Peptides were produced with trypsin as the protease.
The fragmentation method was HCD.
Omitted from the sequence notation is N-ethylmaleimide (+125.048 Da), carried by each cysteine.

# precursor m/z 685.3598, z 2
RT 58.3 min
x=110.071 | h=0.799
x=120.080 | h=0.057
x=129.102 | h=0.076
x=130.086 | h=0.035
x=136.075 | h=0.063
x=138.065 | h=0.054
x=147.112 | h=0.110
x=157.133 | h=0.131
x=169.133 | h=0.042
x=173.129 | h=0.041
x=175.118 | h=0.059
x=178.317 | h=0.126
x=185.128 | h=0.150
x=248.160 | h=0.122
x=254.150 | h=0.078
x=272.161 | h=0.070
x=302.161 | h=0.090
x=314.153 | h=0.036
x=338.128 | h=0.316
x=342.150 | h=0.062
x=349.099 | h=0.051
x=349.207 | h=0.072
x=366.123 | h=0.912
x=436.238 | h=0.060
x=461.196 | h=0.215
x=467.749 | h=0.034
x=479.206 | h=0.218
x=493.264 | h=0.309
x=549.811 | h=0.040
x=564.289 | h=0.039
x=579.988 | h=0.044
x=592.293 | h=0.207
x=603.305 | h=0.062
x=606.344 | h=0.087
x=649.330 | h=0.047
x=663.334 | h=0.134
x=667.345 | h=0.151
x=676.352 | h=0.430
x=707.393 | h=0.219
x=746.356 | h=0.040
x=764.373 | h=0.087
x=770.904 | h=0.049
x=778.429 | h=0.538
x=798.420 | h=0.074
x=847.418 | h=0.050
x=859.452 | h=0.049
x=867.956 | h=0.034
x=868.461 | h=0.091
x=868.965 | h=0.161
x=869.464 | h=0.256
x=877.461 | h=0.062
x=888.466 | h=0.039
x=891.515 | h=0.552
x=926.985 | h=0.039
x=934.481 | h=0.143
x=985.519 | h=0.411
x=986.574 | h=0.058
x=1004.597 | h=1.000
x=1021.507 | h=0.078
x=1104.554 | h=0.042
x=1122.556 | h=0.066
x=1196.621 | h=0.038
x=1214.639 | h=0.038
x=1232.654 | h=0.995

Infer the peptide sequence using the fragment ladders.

The precursor ion at m/z 685.3598 carries charge 2+, so its neutral mass is 1368.705 Da.

Reading the y ions from the C-terminus, with water plus a proton (19.018) as the start:
y1 147.112: +128.094 = K
y2 248.160: +101.048 = T
y3 349.207: +101.047 = T
y4 436.238: +87.031 = S
y5 493.264: +57.026 = G
y6 606.344: +113.080 = L/I
y7 707.393: +101.049 = T
y8 778.429: +71.036 = A
y9 891.515: +113.086 = L/I
y10 1004.597: +113.082 = L/I
y11 1232.654: +228.057 = C(+125.05)
From: last y ion; to: whole peptide (MH+); difference: 137.06 = H

b ions in order from the N-terminus, measured from a proton (1.007):
b2 366.123: +365.116 = maybe C(+125.05) + H; order not shown
b3 479.206: +113.083 = L/I
b4 592.293: +113.087 = L/I
b5 663.334: +71.041 = A
b6 764.373: +101.039 = T
b7 877.461: +113.088 = L/I
b8 934.481: +57.020 = G
b9 1021.507: +87.026 = S
b10 1122.556: +101.049 = T
Subtracting water and the last b ion from MH+: 229.15 = maybe K + T; order not shown

This spectrum was matched to HCLIATLGSTTK, which has a computed mass of 1368.707 Da. The masses do not tell L from I, so that choice is not read from the ladders.

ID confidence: 99%
Ion assignments: {"imm. H": 110.071, "y(1)-H2O": 129.102, "y(1)-NH3": 130.086, "y(1)": 147.112, "internal IA-CO": 157.133, "internal IA": 185.128, "y(2)": 248.160, "internal TLG-H2O": 254.150, "internal TLG": 272.161, "internal CL-CO": 314.153, "a(2)": 338.128, "internal CL": 342.150, "y(3)": 349.207, "b(2)": 366.123, "y(4)": 436.238, "b(3)-H2O": 461.196, "b(8)++": 467.749, "b(3)": 479.206, "y(5)": 493.264, "b(4)": 592.293, "b(11)-H2O++": 603.305, "y(6)": 606.344, "b(5)": 663.334, "precursor-H2O++": 676.352, "y(7)": 707.393, "b(6)": 764.373, "y(8)": 778.429, "b(7)-H2O": 859.452, "b(7)": 877.461, "y(9)": 891.515, "b(8)": 934.481, "y(10)": 1004.597, "b(9)": 1021.507, "b(10)-H2O": 1104.554, "b(10)": 1122.556, "y(11)-H2O": 1214.639, "y(11)": 1232.654}